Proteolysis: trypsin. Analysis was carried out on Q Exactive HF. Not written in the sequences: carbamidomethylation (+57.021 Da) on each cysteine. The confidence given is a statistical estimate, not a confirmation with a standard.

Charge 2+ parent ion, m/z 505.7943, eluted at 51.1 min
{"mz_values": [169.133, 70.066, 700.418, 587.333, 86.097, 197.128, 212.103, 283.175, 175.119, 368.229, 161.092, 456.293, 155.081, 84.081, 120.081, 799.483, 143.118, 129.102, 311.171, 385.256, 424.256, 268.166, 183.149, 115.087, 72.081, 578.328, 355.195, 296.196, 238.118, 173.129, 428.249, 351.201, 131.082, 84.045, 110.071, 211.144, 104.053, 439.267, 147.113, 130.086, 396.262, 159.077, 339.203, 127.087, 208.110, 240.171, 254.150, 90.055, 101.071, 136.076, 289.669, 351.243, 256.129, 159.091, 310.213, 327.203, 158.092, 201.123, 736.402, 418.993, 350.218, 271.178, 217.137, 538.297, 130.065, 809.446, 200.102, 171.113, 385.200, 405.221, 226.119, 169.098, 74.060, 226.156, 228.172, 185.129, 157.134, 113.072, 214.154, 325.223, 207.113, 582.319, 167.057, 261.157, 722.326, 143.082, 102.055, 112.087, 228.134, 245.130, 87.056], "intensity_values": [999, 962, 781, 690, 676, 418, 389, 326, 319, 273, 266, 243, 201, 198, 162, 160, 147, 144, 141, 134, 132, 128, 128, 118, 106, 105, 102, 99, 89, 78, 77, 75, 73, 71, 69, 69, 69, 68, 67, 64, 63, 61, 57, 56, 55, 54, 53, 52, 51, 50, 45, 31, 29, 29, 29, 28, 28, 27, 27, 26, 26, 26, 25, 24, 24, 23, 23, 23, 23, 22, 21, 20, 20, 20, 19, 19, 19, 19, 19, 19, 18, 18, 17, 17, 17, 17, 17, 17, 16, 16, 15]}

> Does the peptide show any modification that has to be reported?
No, nothing to report.

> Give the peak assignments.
{"175.119": "y1+", "385.256": "y3+", "456.293": "y4+", "587.333": "y5+", "700.418": "y6+", "799.483": "y7+", "212.103": "b3+", "311.171": "b4+", "424.256": "b5+", "158.092": "y1-NH3+", "271.178": "y2-NH3+", "368.229": "y3-NH3+", "439.267": "y4-NH3+", "87.056": "a2+", "283.175": "a4+", "396.262": "a5+", "127.087": "GP-CO internal", "155.081": "GP internal", "169.098": "AP internal", "169.133": "PV-CO internal", "183.149": "PI-CO internal", "197.128": "PV internal", "211.144": "PI internal", "217.137": "IM-CO internal", "245.130": "IM internal", "254.150": "GPV internal", "310.213": "PVI internal", "70.066": "P immonium", "72.081": "V immonium", "86.097": "L/I immonium", "104.053": "M immonium", "112.087": "R-NH3 immonium"}

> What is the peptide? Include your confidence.
GGPVIMAPIR - confident, 99%

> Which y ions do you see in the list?
y1, y3, y4, y5, y6 and y7.

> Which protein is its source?
DUF1134 domain-containing protein (SAMN04488557_1082, A0A1I7N2G4, Hyphomicrobium facile), residues 366 to 375; it is shared, with other genes numbering 1.